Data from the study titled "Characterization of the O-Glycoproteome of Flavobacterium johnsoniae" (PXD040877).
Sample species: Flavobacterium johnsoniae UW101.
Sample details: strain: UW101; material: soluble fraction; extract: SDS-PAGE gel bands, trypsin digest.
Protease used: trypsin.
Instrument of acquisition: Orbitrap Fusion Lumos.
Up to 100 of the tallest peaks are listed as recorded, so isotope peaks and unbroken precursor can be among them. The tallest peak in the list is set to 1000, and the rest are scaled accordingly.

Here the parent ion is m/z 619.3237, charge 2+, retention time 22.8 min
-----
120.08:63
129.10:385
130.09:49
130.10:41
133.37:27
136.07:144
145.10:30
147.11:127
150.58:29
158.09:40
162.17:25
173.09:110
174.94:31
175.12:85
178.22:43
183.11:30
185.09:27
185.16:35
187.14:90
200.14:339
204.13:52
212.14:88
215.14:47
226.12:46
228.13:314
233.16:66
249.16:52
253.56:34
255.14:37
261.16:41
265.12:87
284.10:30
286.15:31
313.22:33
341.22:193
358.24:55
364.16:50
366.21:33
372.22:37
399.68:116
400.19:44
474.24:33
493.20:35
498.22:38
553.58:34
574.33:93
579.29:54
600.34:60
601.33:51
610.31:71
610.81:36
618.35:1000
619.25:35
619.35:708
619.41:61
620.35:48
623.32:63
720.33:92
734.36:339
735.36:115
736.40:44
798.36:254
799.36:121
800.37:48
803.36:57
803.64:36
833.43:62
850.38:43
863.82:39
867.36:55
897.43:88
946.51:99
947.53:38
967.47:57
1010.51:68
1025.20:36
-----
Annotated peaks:
175.12,y1 +R
798.36,y6
399.68,y6^2+
897.43,y7 +V
1010.51,y8 +L
228.13,b2 +NI
341.22,b3 +L
158.09,y1-NH3
734.36,y6-CH4SO
833.43,y7-CH4SO
946.51,y8-CH4SO
200.14,a2
313.22,a3
610.31,p-H2O^2+
400.19,y6^2+ M+1
610.81,p-H2O^2+ M+1
735.36,y6-CH4SO M+1
799.36,y6 M+1
800.37,y6 M+2
Leading candidate: NILVPM(+15.99)QHNR (0.90)
Modifications: oxidation on M6 | Molecular formula: C52H88N18O15S | Theoretical neutral mass: 1236.6397 Da | Intensity explained: 34% | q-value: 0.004 | Measured neutral mass: 1236.633 Da | Order not shown by the fragments: N1-I2, P5-N9